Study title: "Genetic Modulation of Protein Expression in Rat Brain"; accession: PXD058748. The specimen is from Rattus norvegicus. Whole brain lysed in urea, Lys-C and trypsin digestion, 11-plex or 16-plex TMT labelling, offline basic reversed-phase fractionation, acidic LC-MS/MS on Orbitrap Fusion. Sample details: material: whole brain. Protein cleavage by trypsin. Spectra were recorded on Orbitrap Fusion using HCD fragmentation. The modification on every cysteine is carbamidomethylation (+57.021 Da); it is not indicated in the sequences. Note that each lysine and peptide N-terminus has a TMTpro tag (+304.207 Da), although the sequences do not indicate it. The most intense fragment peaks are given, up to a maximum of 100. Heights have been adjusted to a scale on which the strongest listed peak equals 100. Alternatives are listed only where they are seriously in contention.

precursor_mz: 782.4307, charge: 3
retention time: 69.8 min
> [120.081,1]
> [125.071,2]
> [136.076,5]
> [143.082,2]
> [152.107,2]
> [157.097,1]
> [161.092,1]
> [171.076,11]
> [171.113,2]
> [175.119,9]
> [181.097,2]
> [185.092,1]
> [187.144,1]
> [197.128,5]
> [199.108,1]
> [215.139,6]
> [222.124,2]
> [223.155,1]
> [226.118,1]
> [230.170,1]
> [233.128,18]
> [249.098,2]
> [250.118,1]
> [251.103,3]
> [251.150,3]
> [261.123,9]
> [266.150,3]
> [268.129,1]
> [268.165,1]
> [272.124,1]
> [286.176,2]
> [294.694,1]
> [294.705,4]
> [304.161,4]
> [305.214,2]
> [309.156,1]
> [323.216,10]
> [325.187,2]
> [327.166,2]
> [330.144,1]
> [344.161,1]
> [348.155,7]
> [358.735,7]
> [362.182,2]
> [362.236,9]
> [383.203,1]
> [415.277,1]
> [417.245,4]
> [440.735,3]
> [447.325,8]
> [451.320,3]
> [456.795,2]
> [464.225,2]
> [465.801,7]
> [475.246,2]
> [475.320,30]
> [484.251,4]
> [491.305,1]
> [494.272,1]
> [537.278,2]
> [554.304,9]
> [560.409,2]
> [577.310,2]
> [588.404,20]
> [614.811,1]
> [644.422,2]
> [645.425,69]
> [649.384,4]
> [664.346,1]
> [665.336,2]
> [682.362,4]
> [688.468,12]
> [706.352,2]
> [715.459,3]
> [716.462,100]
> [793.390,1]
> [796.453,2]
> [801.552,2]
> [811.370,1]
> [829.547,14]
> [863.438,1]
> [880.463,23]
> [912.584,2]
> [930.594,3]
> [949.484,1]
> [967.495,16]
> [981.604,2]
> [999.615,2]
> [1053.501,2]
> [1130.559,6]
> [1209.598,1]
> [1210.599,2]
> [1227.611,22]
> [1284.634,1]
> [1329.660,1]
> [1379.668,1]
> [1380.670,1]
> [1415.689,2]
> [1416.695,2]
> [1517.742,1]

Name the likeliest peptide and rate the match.
GLLGALTSTPYSPTQHLER, probability 0.99

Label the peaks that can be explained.
136.076  imm(Y)
157.097  int SP-CO
171.113  int LG
175.119  y1
181.097  int TP-H2O
185.092  int SP
187.144  int LT-CO
197.128  int LT-H2O
199.108  int TP
215.139  int LT
223.155  int HL-CO
233.128  int PY-CO
251.103  int YS
251.150  int HL
261.123  int PY
268.165  int ALT-H2O
286.176  int ALT
304.161  y2
305.214  cleaved tag
309.156  int PTQ-H2O
327.166  int PTQ
330.144  int PYS-H2O
348.155  int PYS
362.236  b1
383.203  y6-H2O++
417.245  y3
440.735  y7++
447.325  a2
464.225  int PTQH
475.246  y8-H2O++
475.320  b2
484.251  y8++
537.278  y4-NH3
554.304  y4
560.409  a3
577.310  int PTQHL
588.404  b3
645.425  b4
664.346  y5-H2O
665.336  y5-NH3
682.362  y5
688.468  a5
706.352  int PTQHLE
716.462  b5
801.552  a6
829.547  b6
863.438  y7-NH3
880.463  y7
912.584  b7-H2O
930.594  b7
949.484  y8-H2O
967.495  y8
999.615  b8-H2O
1130.559  y9
1209.598  y10-H2O
1210.599  y10-H2O 13C
1227.611  y10
1415.689  y12
1416.695  y12 13C